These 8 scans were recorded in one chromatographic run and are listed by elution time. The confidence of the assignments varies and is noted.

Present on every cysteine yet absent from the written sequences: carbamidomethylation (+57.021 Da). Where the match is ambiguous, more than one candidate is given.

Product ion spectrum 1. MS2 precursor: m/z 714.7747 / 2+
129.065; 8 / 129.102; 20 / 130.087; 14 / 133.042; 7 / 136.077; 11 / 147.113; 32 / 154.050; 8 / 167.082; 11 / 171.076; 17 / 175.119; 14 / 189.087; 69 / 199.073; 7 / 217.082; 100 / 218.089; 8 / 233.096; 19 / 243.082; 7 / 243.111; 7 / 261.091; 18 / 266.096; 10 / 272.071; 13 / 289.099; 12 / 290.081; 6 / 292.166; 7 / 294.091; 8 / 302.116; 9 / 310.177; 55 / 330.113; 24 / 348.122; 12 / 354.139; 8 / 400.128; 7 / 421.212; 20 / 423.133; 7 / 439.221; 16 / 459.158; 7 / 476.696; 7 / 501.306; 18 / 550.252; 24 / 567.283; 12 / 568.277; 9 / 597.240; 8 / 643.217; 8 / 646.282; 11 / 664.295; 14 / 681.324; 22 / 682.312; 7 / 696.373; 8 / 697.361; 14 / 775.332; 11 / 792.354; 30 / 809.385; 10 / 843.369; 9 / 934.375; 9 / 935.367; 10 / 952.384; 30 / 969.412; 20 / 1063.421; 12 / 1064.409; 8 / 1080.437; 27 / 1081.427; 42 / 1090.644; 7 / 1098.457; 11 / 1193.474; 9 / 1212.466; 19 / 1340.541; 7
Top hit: unidentified

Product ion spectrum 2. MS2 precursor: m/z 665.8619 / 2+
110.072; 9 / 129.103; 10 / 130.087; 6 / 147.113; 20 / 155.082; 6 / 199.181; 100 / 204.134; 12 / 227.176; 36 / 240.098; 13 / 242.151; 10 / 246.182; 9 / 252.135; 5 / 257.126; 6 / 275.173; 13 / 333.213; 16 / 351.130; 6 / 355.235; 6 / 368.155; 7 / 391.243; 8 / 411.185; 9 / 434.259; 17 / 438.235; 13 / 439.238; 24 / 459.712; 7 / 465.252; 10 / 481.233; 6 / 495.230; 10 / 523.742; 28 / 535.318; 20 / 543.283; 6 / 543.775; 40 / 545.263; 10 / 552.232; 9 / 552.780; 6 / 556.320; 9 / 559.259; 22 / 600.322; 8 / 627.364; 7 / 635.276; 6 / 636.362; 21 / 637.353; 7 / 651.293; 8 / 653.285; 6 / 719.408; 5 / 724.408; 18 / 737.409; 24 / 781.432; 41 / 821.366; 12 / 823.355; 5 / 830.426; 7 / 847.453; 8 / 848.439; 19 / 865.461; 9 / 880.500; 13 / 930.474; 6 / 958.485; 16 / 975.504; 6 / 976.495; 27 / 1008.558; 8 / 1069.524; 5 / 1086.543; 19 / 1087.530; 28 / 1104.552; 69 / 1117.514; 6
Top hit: LLQQ[-17.0265]QTTTTSVK (prob. 60%) / LLQQQ[-17.0265]TTTTSVK (prob. 15%)
The peaks do not settle the modification site.
Annotated peaks, taking the likeliest candidate:
199.181	a2
1104.552	y10
543.775	y10-H2O(2+)
227.176	b2
1087.530	y10-NH3
976.495	y9
737.409	y7
636.362	y6
147.113	y1
535.318	y5
1086.543	y10-H2O
848.439	y8-NH3
434.259	y4
333.213	y3
958.485	y9-H2O
240.098	int. QQ[-17.0265]
242.151	int. LQ
129.103	y1-H2O
246.182	y2
865.461	y8
847.453	y8-H2O
600.322	y11-H2O(2+)
368.155	int. QQ[-17.0265]Q
130.087	y1-NH3
355.235	b3
552.780	y10(2+)

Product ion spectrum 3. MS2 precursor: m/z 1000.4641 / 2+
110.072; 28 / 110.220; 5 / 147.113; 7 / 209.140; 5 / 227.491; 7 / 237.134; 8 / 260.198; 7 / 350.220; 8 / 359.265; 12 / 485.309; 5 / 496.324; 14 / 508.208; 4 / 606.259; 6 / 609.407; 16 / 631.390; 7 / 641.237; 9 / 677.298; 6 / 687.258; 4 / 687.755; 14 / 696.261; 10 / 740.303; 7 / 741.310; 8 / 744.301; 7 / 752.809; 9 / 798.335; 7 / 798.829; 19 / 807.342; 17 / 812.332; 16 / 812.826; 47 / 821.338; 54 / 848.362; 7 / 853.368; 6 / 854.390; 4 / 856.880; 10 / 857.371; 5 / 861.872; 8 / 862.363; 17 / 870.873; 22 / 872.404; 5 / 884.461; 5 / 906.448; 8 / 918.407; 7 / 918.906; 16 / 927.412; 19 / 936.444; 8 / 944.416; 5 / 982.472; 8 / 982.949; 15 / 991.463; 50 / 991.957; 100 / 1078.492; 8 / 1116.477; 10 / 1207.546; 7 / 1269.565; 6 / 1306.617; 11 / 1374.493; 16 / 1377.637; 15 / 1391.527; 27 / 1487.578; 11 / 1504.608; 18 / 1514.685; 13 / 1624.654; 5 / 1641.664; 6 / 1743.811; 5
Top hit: QQTQHAVEGDCDIHVLK plus a sodium ion in place of a proton (+21.982 Da), site not determined (prob. 90%)
From protein: Alpha-2-HS-glycoprotein (AHSG, P12763)
Annotated peaks:
991.957	prec-NH3(2+)
821.338	b14(2+)
991.463	prec-H2O(2+)
812.826	b14-NH3(2+)
110.072	immonium H
1391.527	b12
870.873	b15(2+)
927.412	b16(2+)
1504.608	b13
862.363	b15-NH3(2+)
812.332	b14-H2O(2+)
918.906	b16-NH3(2+)
1374.493	b12-NH3
609.407	y5
1377.637	y12
496.324	y4
687.755	b12-NH3(2+)
1514.685	y13
359.265	y3
1306.617	y11
1487.578	b13-NH3
1116.477	b10
696.261	b12(2+)
752.809	b13(2+)
237.134	int. HV
861.872	b15-H2O(2+)
350.220	int. IHV
936.444	y16(2+)
982.472	y8-NH3
918.407	b16-H2O(2+)
1207.546	y10
260.198	y2
744.301	b13-NH3(2+)
147.113	y1
606.259	b5-NH3
1641.664	b14
677.298	b6-NH3
1624.654	b14-NH3
884.461	y7
872.404	y15(2+)
209.140	int. HV-CO
1743.811	y15
944.416	b8
687.258	b12-H2O(2+)

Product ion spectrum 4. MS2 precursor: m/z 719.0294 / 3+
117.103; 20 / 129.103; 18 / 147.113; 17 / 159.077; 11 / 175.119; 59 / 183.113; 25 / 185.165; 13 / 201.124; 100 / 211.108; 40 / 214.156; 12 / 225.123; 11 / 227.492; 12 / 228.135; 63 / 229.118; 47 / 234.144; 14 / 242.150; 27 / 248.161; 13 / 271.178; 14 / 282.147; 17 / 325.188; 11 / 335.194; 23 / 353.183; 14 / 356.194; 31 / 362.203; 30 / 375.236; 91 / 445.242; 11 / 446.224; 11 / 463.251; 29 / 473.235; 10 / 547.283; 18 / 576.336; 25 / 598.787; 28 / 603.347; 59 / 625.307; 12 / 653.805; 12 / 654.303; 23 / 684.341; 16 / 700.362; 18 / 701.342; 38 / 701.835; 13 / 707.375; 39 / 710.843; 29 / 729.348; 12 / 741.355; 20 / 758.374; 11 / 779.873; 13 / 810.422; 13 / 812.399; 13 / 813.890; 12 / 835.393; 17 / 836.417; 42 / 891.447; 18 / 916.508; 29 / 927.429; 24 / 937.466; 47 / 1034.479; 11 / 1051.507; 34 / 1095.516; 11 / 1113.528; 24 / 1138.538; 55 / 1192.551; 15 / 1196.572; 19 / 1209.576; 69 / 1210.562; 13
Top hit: VQQLQTSVDQHGDSLR[+0.9840]NTK (prob. 30%) / VQQLQTSVDQHGDSLRN[+0.9840]TK (prob. 5%)
The peaks do not settle the modification site.
Annotated peaks, taking the likeliest candidate:
228.135	b2
1138.538	y10-H2O
211.108	b2-NH3
356.194	b3
362.203	y3
891.447	y8
129.103	y1-H2O
147.113	y1
835.393	y15-NH3(2+)
779.873	y14(2+)
248.161	y2
729.348	y13(2+)
446.224	y8(2+)

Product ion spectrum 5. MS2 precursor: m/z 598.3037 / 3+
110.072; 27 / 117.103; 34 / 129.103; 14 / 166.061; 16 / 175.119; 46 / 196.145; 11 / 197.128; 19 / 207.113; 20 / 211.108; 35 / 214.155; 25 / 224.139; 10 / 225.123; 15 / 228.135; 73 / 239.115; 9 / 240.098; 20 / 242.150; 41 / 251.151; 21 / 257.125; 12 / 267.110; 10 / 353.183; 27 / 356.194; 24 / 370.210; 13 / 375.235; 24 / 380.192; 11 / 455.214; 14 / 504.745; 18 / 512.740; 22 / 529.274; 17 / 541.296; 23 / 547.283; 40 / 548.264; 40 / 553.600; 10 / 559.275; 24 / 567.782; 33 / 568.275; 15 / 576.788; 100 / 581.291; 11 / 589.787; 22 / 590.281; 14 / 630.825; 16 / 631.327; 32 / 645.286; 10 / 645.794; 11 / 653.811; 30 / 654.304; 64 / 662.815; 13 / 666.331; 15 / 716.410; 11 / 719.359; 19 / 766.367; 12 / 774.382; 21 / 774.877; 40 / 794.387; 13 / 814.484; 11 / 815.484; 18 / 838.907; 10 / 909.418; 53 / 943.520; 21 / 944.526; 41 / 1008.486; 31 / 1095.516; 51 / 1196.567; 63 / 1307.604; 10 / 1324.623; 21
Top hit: VQQLQTSVDQHGD[-18.0106]SLR (prob. 80%)
Annotated peaks:
228.135	b2
654.304	y12-NH3(2+)
1196.567	y11
909.418	y8
1095.516	y10
175.119	y1
242.150	int. QL
548.264	y10(2+)
774.877	y14-NH3(2+)
211.108	b2-NH3
1008.486	y9
653.811	y12-H2O(2+)
110.072	immonium H
214.155	int. QL-CO
356.194	b3
375.235	y3
589.787	y11-H2O(2+)
774.382	y14-H2O(2+)
1324.623	y12
719.359	y13(2+)
504.745	y9(2+)
529.274	y5
666.331	y6
455.214	y8(2+)
662.815	y12(2+)
370.210	int. QQL
794.387	y7
257.125	int. QQ
838.907	y15-NH3(2+)
1307.604	y12-NH3

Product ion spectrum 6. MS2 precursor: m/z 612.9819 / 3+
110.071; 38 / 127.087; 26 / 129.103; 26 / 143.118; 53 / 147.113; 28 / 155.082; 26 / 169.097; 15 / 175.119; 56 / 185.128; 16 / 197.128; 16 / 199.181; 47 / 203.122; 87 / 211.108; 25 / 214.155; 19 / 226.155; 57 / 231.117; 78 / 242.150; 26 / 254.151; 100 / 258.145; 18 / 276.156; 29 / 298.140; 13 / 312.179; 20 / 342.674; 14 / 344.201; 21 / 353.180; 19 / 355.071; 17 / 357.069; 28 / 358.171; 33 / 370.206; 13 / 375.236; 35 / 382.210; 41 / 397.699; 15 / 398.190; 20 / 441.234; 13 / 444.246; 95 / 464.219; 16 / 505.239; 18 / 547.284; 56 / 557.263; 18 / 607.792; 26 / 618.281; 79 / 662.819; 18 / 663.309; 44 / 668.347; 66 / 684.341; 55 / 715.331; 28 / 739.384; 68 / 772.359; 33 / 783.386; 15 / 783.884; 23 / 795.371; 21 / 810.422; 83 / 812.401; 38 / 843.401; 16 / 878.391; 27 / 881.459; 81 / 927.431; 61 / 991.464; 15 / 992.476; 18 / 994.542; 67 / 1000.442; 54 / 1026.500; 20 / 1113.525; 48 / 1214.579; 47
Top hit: [+26.0157]-VQQLQTSVDQHGDSLR (prob. 85%)
Calculated monoisotopic mass: 1835.9126 Da
Explained intensity: 39%
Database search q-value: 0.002
From protein: KRT4 protein (KRT4, A4IFP2)
Order not fixed by the main ion series: V1-Q2, L4-Q5, G12-D13, S14-L15
Annotated peaks:
254.151	b2
927.431	y8
226.155	a2
175.119	y1
547.284	y5
684.341	y6
1113.525	y10
1214.579	y11
663.309	y12-NH3(2+)
382.210	b3
110.071	immonium H
812.401	y7
375.236	y3
607.792	y11(2+)
783.884	y14-NH3(2+)
795.371	y7-NH3
398.190	y7-NH3(2+)
1026.500	y9
505.239	y9-NH3(2+)
662.819	y12-H2O(2+)
557.263	y10(2+)
464.219	y8(2+)
783.386	y14-H2O(2+)
397.699	y7-H2O(2+)
342.674	y6(2+)
370.206	int. QQL

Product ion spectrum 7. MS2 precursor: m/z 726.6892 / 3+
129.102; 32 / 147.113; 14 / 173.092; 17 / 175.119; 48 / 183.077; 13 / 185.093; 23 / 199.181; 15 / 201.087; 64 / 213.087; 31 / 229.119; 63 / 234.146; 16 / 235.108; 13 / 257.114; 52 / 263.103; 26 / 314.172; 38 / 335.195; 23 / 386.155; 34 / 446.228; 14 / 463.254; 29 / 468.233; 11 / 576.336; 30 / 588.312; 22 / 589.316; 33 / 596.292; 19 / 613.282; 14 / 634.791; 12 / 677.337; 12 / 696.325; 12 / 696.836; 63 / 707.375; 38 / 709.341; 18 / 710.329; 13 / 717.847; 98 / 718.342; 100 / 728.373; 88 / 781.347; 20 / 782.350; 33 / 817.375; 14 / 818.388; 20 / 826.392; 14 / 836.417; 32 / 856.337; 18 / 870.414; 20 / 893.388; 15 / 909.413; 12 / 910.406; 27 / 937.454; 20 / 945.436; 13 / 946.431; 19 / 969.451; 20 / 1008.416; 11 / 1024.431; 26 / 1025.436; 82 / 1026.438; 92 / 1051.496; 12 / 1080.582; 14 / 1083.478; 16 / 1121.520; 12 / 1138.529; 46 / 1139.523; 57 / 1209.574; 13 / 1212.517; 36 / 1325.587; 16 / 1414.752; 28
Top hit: [+26.0157]-TEELNKEVASNTEMIQTSK (prob. 85%)
Calculated monoisotopic mass: 2177.0522 Da
Explained intensity: 32%
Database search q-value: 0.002
From protein: KRT15 protein (KRT15, Q17QL7)
Order not fixed by the main ion series: T1-E2, L4-N5, K6-E7
Annotated peaks:
229.119	a2
1139.523	y10+i
257.114	b2
1138.529	y10
707.375	y6
386.155	b3
129.102	y1-H2O
836.417	y7
576.336	y5
463.254	y4
335.195	y3
937.454	y8
870.414	b7
596.292	y11-H2O(2+)
234.146	y2
613.282	b5
446.228	y4-NH3
147.113	y1
1209.574	y11
710.329	y13-H2O(2+)
1121.520	y10-NH3
1051.496	y9

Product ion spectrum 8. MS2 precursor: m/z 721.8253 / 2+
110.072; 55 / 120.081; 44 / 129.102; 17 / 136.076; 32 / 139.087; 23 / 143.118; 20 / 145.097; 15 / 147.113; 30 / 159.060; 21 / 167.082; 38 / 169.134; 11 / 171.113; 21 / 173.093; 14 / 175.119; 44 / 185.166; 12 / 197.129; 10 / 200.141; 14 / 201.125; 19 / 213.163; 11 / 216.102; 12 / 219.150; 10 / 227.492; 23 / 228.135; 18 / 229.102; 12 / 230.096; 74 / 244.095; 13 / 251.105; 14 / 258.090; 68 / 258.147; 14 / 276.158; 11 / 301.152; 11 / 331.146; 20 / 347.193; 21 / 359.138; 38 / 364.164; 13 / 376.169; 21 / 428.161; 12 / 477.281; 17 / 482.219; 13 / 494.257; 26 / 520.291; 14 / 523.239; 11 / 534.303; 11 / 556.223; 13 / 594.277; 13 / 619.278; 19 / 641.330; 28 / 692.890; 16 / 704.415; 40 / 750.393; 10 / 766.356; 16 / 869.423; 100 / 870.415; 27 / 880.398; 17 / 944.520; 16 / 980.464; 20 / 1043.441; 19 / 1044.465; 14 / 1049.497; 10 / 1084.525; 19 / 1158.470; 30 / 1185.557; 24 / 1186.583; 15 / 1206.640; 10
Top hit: [+26.0157]-CATSQPMFFAEK (prob. 90%)
Calculated monoisotopic mass: 1441.6370 Da
Explained intensity: 48%
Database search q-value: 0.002
Order not fixed by the main ion series: C1-A2, S4-Q5, P6-M7
Annotated peaks:
869.423	y7
230.096	a2
258.090	b2
120.081	immonium F
359.138	b3
147.113	y1
641.330	y5
494.257	y4
1185.557	y10
159.060	a1
376.169	int. PMF
347.193	y3
331.146	a3
980.464	y8-NH3
1084.525	y9
129.102	y1-H2O
145.097	int. AT-CO
173.093	int. AT
258.147	y2-H2O
594.277	int. PMFFA
556.223	b5-H2O
428.161	b4-H2O
229.102	int. PM
276.158	y2
523.239	int. PMFF

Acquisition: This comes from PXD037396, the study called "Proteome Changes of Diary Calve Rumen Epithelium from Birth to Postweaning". Sample species: Bos taurus. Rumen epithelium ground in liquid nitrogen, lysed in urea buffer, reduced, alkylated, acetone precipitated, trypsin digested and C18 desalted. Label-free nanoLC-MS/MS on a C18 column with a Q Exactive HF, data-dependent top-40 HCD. Recorded for this sample: strain: Holstein; material: rumen epithelium. Digested with trypsin. MS/MS on Q Exactive HF, fragmentation by HCD.